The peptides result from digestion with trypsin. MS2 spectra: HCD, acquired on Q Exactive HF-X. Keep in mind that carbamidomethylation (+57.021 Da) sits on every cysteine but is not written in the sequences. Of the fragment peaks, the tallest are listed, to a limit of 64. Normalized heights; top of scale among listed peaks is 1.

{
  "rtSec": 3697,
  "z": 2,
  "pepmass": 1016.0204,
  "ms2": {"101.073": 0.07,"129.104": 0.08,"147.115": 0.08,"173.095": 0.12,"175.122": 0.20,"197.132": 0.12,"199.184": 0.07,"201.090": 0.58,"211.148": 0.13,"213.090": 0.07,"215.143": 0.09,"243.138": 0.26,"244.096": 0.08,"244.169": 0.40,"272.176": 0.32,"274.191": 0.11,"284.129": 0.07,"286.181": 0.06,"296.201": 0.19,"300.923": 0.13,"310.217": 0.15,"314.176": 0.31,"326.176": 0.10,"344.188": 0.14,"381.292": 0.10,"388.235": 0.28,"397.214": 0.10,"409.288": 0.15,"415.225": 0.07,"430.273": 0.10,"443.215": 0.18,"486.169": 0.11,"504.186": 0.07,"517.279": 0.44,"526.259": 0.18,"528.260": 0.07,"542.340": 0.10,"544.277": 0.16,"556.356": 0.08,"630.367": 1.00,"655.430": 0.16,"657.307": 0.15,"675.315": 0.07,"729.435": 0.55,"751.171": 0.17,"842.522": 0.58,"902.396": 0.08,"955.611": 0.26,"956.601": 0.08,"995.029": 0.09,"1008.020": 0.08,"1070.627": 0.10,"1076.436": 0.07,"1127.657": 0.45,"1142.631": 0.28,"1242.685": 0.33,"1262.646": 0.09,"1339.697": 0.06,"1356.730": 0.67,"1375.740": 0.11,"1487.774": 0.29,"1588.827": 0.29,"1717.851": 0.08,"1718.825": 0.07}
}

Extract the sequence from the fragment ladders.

From precursor m/z 1016.0204 and charge 2+, the neutral mass comes to 2030.026 Da.

Reading from the C-terminal end, the y series starts at water plus a proton (19.018):
y1 175.122: +156.104 = R
y2 274.191: +99.069 = V
y3 388.235: +114.044 = N
y4 517.279: +129.044 = E
y5 630.367: +113.088 = L/I
y6 729.435: +99.068 = V
y7 842.522: +113.087 = L/I
y8 955.611: +113.089 = L/I
y9 1070.627: +115.016 = D
y10 1127.657: +57.030 = G
y11 1242.685: +115.028 = D
y12 1356.730: +114.045 = N
y13 1487.774: +131.044 = M
y14 1588.827: +101.053 = T
y15 1717.851: +129.024 = E
Mass difference, last y ion to MH+: 313.18 = a gap of unknown composition

Take a proton (1.007) as the start and read the b series from the N-terminus:
b2 201.090: +200.083 = a gap consistent with A + E
b3 314.176: +113.086 = L/I
b4 443.215: +129.039 = E
b6 675.315: +232.100 = a gap consistent with M + T
b? 1076.436: +401.121 = a gap of unknown composition

Sequence with mass gaps: <200.083>LETMNDGDLLVLENVR. L is written for L/I.

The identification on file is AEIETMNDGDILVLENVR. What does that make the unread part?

200.083 = AE (calculated 200.080)
Peptide mass: 2029.999 Da (calculated).

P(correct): 0.99
Matched peaks:
m/z 175.122: y1
m/z 274.191: y2
m/z 388.235: y3
m/z 517.279: y4
m/z 630.367: y5
m/z 729.435: y6
m/z 842.522: y7
m/z 955.611: y8
m/z 1070.627: y9
m/z 1127.657: y10
m/z 1242.685: y11
m/z 1356.730: y12
m/z 1487.774: y13
m/z 1588.827: y14
m/z 1717.851: y15
m/z 201.090: b2
m/z 314.176: b3
m/z 443.215: b4
m/z 675.315: b6
m/z 1076.436: b10
m/z 1339.697: y12-NH3
m/z 526.259: b5-H2O
m/z 657.307: b6-H2O
m/z 173.095: a2
m/z 286.181: a3
m/z 415.225: a4
m/z 215.143: int. EI-CO
m/z 243.138: int. EI
m/z 244.096: int. EN
m/z 326.176: int. IET-H2O
m/z 344.188: int. IET